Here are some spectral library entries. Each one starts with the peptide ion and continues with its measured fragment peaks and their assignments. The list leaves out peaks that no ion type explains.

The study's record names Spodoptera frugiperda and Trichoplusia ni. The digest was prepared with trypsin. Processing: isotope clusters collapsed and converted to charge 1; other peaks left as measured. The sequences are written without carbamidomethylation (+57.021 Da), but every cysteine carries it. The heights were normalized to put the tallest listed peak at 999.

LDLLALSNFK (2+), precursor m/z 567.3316
peak 120.081 / 100 "imm F"
peak 129.102 / 157 "y1-H2O"
peak 130.086 / 75 "y1-NH3"
peak 147.113 / 183 "y1"
peak 157.133 / 170 "LA-CO internal"
peak 185.128 / 209 "LA internal"
peak 199.180 / 298 "LL-CO internal"
peak 201.123 / 474 "a2"
peak 202.082 / 171 "SN internal"
peak 227.175 / 183 "LL internal"
peak 229.118 / 906 "b2"
peak 294.181 / 373 "y2"
peak 298.212 / 139 "LLA internal"
peak 314.207 / 75 "a3"
peak 315.166 / 73 "LSN internal"
peak 342.202 / 539 "b3"
peak 349.151 / 85 "SNF internal"
peak 386.202 / 61 "ALSN internal"
peak 391.197 / 139 "y3-NH3"
peak 408.224 / 254 "y3"
peak 413.239 / 172 "DLLA internal"
peak 478.230 / 153 "y4-NH3"
peak 495.256 / 589 "y4"
peak 608.340 / 423 "y5"
peak 679.376 / 999 "y6"
peak 792.460 / 443 "y7"
peak 905.545 / 173 "y8"
peak 1020.570 / 123 "y9"
Assignment confidence: secure, 99%

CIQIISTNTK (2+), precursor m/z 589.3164
peak 129.102 / 132 "y1-H2O"
peak 130.086 / 56 "y1-NH3"
peak 133.043 / 254 "a1"
peak 147.113 / 109 "y1"
peak 173.129 / 44 "IS-CO internal"
peak 183.113 / 65 "IS-H2O internal"
peak 201.124 / 73 "IS internal"
peak 214.155 / 64 "IQ-CO internal"
peak 242.150 / 95 "IQ internal"
peak 246.127 / 999 "a2"
peak 248.161 / 78 "y2"
peak 274.122 / 205 "b2"
peak 345.177 / 53 "y3-NH3"
peak 362.204 / 92 "y3"
peak 385.158 / 44 "b3-NH3"
peak 402.179 / 206 "b3"
peak 463.252 / 87 "y4"
peak 550.284 / 229 "y5"
peak 663.368 / 193 "y6"
peak 776.451 / 115 "y7"
peak 887.485 / 111 "y8-NH3"
peak 904.510 / 94 "y8"
Assignment confidence: secure, 99%